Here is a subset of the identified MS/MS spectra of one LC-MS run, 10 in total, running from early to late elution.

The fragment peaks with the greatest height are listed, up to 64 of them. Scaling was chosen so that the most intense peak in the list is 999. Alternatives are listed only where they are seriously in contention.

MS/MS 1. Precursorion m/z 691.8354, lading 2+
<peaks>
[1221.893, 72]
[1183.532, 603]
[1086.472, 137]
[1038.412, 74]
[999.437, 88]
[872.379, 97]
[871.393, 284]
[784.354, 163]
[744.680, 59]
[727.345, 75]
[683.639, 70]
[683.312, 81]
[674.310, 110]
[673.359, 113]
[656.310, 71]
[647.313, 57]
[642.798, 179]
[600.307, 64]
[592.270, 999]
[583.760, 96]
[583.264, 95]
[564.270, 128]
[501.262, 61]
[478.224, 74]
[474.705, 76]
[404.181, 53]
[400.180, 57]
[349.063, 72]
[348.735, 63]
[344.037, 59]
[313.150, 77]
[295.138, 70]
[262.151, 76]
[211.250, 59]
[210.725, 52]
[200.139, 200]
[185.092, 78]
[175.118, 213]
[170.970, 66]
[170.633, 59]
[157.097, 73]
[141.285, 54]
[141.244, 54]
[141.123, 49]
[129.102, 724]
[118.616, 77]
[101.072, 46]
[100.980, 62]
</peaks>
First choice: AKPSQSGYSSASGR (0.99)
PTMs: none
Neutral mass: 1381.656 Da
Annotation: 101.072 immonium Q, 157.097 int. PS-CO, 175.118 y1, 185.092 int. PS, 200.139 b2, 295.138 int. PSQ-H2O, 313.150 int. PSQ, 400.180 int. PSQS, 564.270 y6, 583.264 y12-H2O(2+), 583.760 y12-NH3(2+), 592.270 y12(2+), 647.313 y13-H2O(2+), 656.310 y13(2+), 683.312 p-NH3(2+), 727.345 y7, 784.354 y8, 871.393 y9, 999.437 y10, 1086.472 y11, 1183.532 y12

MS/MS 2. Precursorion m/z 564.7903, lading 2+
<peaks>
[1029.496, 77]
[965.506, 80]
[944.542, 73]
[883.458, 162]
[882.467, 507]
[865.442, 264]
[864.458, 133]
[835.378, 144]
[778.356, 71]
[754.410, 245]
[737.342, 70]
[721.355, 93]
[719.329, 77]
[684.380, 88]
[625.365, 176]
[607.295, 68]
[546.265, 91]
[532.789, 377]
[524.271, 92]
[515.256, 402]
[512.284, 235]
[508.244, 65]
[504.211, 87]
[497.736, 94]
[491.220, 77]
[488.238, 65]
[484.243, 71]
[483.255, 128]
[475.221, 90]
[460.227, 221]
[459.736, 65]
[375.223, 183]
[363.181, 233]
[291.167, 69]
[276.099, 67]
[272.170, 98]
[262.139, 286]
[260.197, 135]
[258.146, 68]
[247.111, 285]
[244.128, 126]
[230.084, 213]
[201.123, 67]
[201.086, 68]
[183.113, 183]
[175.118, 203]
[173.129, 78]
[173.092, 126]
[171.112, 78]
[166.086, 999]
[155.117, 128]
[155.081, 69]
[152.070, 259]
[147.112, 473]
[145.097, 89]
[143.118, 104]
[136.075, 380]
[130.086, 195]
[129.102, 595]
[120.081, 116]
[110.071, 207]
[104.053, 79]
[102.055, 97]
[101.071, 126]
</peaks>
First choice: VM[Oxidation]QEIHLDK (0.99)
PTMs: oxidation on M2
Neutral mass: 1127.566 Da
Annotation: 101.071 immonium Q, 102.055 immonium E, 104.053 immonium M, 110.071 immonium H, 129.102 y1-H2O, 130.086 y1-NH3, 147.112 y1, 183.113 b2-CH4SO, 244.128 y2-H2O, 247.111 b2, 262.139 y2, 375.223 y3, 483.255 y8-CH4SO(2+), 504.211 b4, 512.284 y4, 515.256 y8(2+), 532.789 p-CH4SO(2+), 625.365 y5, 754.410 y6, 864.458 y7-H2O, 865.442 y7-NH3, 882.467 y7, 965.506 y8-CH4SO, 1029.496 y8

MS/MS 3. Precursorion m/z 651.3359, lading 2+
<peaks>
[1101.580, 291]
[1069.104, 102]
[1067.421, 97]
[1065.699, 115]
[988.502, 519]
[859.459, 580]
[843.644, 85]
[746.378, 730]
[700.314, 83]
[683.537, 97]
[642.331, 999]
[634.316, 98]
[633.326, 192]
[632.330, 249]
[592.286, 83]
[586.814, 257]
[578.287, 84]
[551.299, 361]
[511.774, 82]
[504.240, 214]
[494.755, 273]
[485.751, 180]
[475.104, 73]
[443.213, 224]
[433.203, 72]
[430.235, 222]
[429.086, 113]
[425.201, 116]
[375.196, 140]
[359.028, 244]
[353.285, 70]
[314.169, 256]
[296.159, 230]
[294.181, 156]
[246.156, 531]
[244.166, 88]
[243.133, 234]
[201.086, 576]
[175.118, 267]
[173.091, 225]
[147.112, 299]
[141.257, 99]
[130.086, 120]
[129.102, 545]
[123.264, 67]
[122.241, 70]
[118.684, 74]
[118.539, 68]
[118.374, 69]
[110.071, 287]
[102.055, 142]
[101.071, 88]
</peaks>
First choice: EALELNKEEAR (0.99)
PTMs: none
Neutral mass: 1300.657 Da
Annotation: 102.055 a1, 173.091 a2, 175.118 y1, 201.086 b2, 243.133 int. LE, 246.156 y2, 296.159 b3-H2O, 314.169 b3, 375.196 y3, 425.201 b4-H2O, 430.235 y7(2+), 443.213 b4, 485.751 y8-H2O(2+), 494.755 y8(2+), 504.240 y4, 551.299 y9(2+), 586.814 y10(2+), 632.330 y5, 642.331 p-H2O(2+), 746.378 y6, 859.459 y7, 988.502 y8, 1101.580 y9

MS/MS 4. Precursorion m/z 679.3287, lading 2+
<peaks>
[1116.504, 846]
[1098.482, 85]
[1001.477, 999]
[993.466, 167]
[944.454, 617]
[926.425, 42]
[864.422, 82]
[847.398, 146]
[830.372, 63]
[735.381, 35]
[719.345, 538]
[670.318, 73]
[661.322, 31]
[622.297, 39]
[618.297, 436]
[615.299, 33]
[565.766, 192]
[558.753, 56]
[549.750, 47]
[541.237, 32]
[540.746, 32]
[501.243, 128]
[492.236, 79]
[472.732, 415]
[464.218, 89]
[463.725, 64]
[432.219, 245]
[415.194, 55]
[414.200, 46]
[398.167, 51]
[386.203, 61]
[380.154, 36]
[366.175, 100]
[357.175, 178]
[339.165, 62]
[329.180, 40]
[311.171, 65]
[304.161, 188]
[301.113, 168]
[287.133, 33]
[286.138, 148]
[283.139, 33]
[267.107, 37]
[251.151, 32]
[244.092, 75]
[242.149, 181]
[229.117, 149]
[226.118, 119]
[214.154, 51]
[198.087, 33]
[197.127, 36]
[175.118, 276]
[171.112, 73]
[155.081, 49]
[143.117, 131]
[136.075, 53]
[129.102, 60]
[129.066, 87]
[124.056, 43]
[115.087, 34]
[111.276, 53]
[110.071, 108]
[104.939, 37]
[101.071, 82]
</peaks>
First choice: AGIDGPQTWQER (0.99)
PTMs: none
Neutral mass: 1356.643 Da
Annotation: 101.071 a2, 129.066 b2, 143.117 int. GI-CO, 155.081 int. GP, 171.112 int. GI, 175.118 y1, 214.154 a3, 226.118 int. PQ, 229.117 int. ID, 242.149 b3, 283.139 int. GPQ, 286.138 int. GID, 287.133 y2-NH3, 304.161 y2, 329.180 a4, 339.165 b4-H2O, 357.175 b4, 386.203 a5, 398.167 int. DGPQ, 414.200 b5, 415.194 y3-NH3, 432.219 y3, 463.725 y7-H2O(2+), 464.218 y7-NH3(2+), 472.732 y7(2+), 492.236 y8-H2O(2+), 501.243 y8(2+), 549.750 y9-H2O(2+), 558.753 y9(2+), 615.299 y10(2+), 618.297 y4, 670.318 p-H2O(2+), 719.345 y5, 830.372 y6-NH3, 847.398 y6, 926.425 b9, 944.454 y7, 1001.477 y8, 1116.504 y9

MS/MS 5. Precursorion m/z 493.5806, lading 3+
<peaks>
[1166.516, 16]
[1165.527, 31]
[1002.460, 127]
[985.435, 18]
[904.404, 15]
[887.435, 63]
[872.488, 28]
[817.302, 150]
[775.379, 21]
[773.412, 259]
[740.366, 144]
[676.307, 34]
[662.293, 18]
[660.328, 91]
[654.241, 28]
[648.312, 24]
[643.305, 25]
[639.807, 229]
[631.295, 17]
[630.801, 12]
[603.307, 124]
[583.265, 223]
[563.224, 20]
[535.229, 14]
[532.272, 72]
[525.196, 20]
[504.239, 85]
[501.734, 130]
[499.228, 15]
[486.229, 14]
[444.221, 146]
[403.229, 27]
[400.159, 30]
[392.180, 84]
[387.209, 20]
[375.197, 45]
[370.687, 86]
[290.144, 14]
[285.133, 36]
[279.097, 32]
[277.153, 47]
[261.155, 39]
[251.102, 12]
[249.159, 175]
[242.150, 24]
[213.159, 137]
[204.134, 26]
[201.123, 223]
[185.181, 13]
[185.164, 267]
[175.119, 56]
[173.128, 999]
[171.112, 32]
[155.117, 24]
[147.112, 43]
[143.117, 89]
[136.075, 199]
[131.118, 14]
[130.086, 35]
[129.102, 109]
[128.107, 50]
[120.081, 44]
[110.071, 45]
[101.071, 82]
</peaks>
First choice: TVLYDFHVENGGK (0.99)
PTMs: none
Neutral mass: 1477.720 Da
Annotation: 110.071 immonium H, 120.081 immonium F, 129.102 y1-H2O, 130.086 y1-NH3, 136.075 immonium Y, 147.112 y1, 173.128 a2, 185.164 int. VL-CO, 201.123 b2, 204.134 y2, 213.159 int. VL, 249.159 int. LY-CO, 251.102 int. YD-CO, 261.155 y3, 277.153 int. LY, 279.097 int. YD, 285.133 int. FH, 370.687 y7(2+), 375.197 y4, 392.180 int. LYD, 400.159 int. DFH, 444.221 y8(2+), 486.229 y5-H2O, 499.228 int. DFHV, 501.734 y9(2+), 504.239 y5, 563.224 int. YDFH, 583.265 y10(2+), 603.307 y6, 630.801 y11-H2O(2+), 631.295 y11-NH3(2+), 639.807 y11(2+), 740.366 y7, 887.435 y8, 985.435 y9-NH3, 1002.460 y9, 1165.527 y10

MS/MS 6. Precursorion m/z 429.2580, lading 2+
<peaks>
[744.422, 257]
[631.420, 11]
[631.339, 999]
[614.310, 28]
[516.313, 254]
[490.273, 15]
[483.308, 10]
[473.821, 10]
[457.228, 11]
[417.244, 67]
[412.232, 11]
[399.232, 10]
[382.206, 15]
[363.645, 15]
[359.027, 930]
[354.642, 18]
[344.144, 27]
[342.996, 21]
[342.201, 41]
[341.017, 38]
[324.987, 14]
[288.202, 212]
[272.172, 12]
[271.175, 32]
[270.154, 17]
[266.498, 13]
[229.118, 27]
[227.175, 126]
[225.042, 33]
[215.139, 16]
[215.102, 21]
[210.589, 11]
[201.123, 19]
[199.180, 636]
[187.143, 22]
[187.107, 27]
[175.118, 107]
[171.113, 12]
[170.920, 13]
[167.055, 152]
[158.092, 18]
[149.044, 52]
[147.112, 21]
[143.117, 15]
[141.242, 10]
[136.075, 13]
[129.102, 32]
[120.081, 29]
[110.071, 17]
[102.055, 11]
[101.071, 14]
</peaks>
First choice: LLDVEIR (0.99)
PTMs: none
Neutral mass: 856.501 Da
Annotation: 102.055 immonium E, 158.092 y1-NH3, 175.118 y1, 187.107 int. DV-CO, 199.180 a2, 201.123 int. LD-CO, 215.102 int. DV, 227.175 b2, 229.118 int. LD, 271.175 y2-NH3, 288.202 y2, 342.201 b3, 344.144 int. DVE, 399.232 y3-H2O, 417.244 y3, 457.228 int. LDVE, 516.313 y4, 614.310 y5-NH3, 631.339 y5, 744.422 y6

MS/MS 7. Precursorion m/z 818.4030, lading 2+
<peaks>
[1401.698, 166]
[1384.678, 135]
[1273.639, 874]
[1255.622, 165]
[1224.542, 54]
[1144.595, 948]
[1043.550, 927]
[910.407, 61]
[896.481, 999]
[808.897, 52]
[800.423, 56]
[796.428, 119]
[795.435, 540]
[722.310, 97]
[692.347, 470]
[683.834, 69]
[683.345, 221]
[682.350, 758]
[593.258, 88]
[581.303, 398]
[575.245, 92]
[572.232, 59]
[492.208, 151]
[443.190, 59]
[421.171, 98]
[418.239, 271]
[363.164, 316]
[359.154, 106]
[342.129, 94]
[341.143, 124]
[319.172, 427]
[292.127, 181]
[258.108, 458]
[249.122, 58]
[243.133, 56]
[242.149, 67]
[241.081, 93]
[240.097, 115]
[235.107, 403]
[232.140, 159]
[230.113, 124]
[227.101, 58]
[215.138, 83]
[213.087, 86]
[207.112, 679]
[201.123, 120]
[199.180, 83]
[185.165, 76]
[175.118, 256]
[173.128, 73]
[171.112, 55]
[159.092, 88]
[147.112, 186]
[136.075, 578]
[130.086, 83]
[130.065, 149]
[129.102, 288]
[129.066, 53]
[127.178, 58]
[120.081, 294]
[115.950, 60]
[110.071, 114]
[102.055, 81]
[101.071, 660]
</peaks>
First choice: AYQETFTLTYVSGR (0.99)
PTMs: none
Neutral mass: 1634.791 Da
Annotation: 101.071 immonium Q, 102.055 immonium E, 120.081 immonium F, 136.075 immonium Y, 175.118 y1, 207.112 a2, 215.138 int. TL, 230.113 int. QE-CO, 232.140 y2, 235.107 b2, 240.097 int. QE-H2O, 249.122 int. TF, 258.108 int. QE, 292.127 int. YQ, 319.172 y3, 341.143 int. QET-H2O, 359.154 int. QET, 363.164 b3, 418.239 y4, 421.171 int. YQE, 492.208 b4, 575.245 b5-H2O, 581.303 y5, 593.258 b5, 682.350 y6, 692.347 y12-H2O(2+), 722.310 b6-H2O, 795.435 y7, 896.481 y8, 1043.550 y9, 1144.595 y10, 1255.622 y11-H2O, 1273.639 y11, 1384.678 y12-NH3, 1401.698 y12

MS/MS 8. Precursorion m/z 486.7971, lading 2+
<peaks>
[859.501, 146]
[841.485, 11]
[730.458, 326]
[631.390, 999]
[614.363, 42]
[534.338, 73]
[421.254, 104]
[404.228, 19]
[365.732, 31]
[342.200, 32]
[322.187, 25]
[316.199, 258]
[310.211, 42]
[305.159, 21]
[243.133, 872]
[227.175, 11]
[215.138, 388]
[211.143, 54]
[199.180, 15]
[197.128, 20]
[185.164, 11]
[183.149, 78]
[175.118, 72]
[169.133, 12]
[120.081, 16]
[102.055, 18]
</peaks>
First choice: IEVPIVFR (0.99)
PTMs: none
Neutral mass: 971.580 Da
Annotation: 102.055 immonium E, 120.081 immonium F, 169.133 int. VP-CO, 175.118 y1, 183.149 int. PI-CO, 197.128 int. VP, 211.143 int. PI, 215.138 a2, 243.133 b2, 305.159 y2-NH3, 310.211 int. VPI, 316.199 y5(2+), 322.187 y2, 342.200 b3, 365.732 y6(2+), 404.228 y3-NH3, 421.254 y3, 534.338 y4, 614.363 y5-NH3, 631.390 y5, 730.458 y6, 841.485 y7-H2O, 859.501 y7

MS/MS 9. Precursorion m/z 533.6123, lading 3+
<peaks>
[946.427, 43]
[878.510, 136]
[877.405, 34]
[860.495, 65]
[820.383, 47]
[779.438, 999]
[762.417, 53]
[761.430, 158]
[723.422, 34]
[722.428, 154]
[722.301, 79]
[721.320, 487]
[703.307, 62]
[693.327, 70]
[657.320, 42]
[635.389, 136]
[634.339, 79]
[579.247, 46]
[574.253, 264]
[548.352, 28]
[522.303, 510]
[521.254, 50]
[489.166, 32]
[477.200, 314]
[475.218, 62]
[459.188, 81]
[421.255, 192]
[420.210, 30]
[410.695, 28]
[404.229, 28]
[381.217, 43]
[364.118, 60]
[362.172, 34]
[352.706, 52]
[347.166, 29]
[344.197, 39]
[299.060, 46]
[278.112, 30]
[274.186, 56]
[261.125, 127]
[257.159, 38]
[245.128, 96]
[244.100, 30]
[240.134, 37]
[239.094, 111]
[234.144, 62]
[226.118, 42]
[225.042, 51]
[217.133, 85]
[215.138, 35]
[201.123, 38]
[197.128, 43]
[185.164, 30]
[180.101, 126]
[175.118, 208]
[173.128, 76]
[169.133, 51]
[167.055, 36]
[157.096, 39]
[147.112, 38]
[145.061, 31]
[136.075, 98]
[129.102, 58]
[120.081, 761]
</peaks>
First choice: IM[Oxidation]TDPFVGSLTFVR (0.99)
PTMs: oxidation on M2
Neutral mass: 1597.815 Da
Annotation: 120.081 immonium F, 129.102 int. VG-CO, 145.061 int. GS, 157.096 int. VG, 173.128 int. SL-CO, 175.118 y1, 197.128 b2-CH4SO, 201.123 int. SL, 215.138 int. LT, 217.133 int. PF-CO, 245.128 int. PF, 257.159 y2-NH3, 261.125 b2, 274.186 y2, 344.197 int. PFV, 352.706 y6-H2O(2+), 362.172 b3, 364.118 int. M[Oxidation]TD, 381.217 y7-H2O(2+), 404.229 y3-NH3, 421.255 y3, 459.188 b4-H2O, 477.200 b4, 522.303 y4, 574.253 b5, 635.389 y5, 657.320 b6-CH4SO, 693.327 a6, 703.307 b6-H2O, 721.320 b6, 761.430 y7-H2O, 762.417 y7-NH3, 779.438 y7, 820.383 b7, 860.495 y8-H2O, 877.405 b8, 878.510 y8, 946.427 b9-H2O

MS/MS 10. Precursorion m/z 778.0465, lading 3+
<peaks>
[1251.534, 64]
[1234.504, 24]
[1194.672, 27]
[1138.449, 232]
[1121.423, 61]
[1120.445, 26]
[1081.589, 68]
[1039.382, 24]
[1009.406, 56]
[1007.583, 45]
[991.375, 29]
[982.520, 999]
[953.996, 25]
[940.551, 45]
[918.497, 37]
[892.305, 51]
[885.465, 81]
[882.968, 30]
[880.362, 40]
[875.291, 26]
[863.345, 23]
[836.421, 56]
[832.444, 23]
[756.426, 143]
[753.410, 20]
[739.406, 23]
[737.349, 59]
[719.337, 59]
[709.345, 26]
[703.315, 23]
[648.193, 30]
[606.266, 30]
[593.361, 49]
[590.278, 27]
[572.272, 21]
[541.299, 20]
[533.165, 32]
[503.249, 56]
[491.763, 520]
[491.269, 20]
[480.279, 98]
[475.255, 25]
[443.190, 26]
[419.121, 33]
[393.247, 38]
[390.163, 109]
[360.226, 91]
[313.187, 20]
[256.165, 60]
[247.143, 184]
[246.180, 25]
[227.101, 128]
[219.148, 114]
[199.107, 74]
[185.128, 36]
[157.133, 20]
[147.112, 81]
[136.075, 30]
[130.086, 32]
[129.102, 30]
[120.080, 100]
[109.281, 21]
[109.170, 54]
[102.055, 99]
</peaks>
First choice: VFIMDNC[Carbamidomethyl]EELVPEYLSFVK (0.99)
PTMs: carbamidomethylation on C7
Neutral mass: 2331.118 Da
Annotation: 102.055 immonium E, 120.080 immonium F, 129.102 y1-H2O, 130.086 y1-NH3, 136.075 immonium Y, 147.112 y1, 199.107 int. PE-CO, 219.148 a2, 227.101 int. PE, 246.180 y2, 247.143 b2, 360.226 b3, 390.163 int. PEY, 393.247 y3, 419.121 int. C[Carbamidomethyl]EE, 480.279 y4, 491.269 b4, 491.763 y8(2+), 503.249 int. PEYL, 533.165 int. NC[Carbamidomethyl]EE, 541.299 y9(2+), 590.278 int. PEYLS, 593.361 y5, 703.315 b6-NH3, 737.349 int. PEYLSF, 739.406 y6-NH3, 756.426 y6, 863.345 b7-NH3, 880.362 b7, 885.465 y7, 982.520 y8, 1009.406 b8, 1081.589 y9, 1120.445 b9-H2O, 1121.423 b9-NH3, 1138.449 b9, 1194.672 y10, 1234.504 b10-NH3, 1251.534 b10

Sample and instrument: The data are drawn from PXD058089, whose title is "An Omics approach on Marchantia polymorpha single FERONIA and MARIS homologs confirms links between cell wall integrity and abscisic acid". Sample organism: Marchantia polymorpha. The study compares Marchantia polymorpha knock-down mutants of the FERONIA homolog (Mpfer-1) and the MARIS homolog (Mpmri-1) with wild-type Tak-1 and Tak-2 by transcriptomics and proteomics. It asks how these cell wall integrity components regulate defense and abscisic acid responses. The sample: run type: fraction series; material: thallus with rhizoids; pooled conditions: Tak-1, Tak-2, Mpfer-1, Mpmri-1; extract: strong cation exchange fractionation; fraction: SCX fraction 7. The peptides come from proteins digested with trypsin. Measured on Q Exactive Plus (HCD).